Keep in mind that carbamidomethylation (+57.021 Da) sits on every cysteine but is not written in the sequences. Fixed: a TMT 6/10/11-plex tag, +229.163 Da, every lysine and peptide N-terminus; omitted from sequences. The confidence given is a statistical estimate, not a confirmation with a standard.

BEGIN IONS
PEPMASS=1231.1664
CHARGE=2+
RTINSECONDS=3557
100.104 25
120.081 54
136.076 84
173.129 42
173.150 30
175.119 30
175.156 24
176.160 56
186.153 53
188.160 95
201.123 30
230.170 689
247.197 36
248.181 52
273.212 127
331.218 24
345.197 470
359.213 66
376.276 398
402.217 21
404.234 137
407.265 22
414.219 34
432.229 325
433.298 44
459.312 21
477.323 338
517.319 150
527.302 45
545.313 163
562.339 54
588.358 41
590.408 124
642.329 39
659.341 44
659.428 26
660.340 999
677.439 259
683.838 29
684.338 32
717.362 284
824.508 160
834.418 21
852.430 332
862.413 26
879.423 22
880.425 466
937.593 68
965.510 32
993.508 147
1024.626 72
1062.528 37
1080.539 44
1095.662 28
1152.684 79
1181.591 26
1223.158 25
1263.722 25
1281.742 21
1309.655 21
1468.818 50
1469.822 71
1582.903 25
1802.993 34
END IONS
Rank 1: DSLDGYISTQGASLFSLTK [firm, 99%]
Modified residues: only the fixed ones; Chemical formula: C104[13C]8H179N23[15N]2O36; Monoisotopic mass: 2460.3154 Da; Mass error: +1.2 ppm; Bond coverage: 18 of 18; Source protein: Plasminogen (Plg, P20918); Position in protein: 20-38; Species: Mus musculus
Annotation:
y1 376.276
y2 477.323
y3 590.408
y4 677.439
y5 824.508
y6 937.593
y7 1024.626
y8 1095.662
y9 1152.684
y12 1468.818
b1 345.197
b2 432.229
b3 545.313
b4 660.340
b5 717.362
b6 880.425
b7 993.508
b8 1080.539
b9 1181.591
b10 1309.655
y2-H2O 459.312
y4-H2O 659.428
y10-NH3 1263.722
b2-H2O 414.219
b3-H2O 527.302
b4-H2O 642.329
b6-H2O 862.413
b8-H2O 1062.528
a2 404.234
a3 517.319
a6 852.430
a7 965.510
internal-SL-CO 173.129
internal-SL 201.123
F immonium 120.081
Y immonium 136.076
tag ion 230.170
y12 isotope 1469.822

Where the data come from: Sample source (organism): Mus musculus. Experimental condition: strain: C57BL/6 background; material: tibialis anterior muscle; health: mixed: healthy and Duchenne muscular dystrophy models; time: 16 weeks of age; multiplexed genotypes: wild type, mdx, mdx52 (3 mice each); fraction: IEF fraction 22. Enzyme: trypsin. For these measurements the instrument was Q Exactive and fragmentation was done by HCD.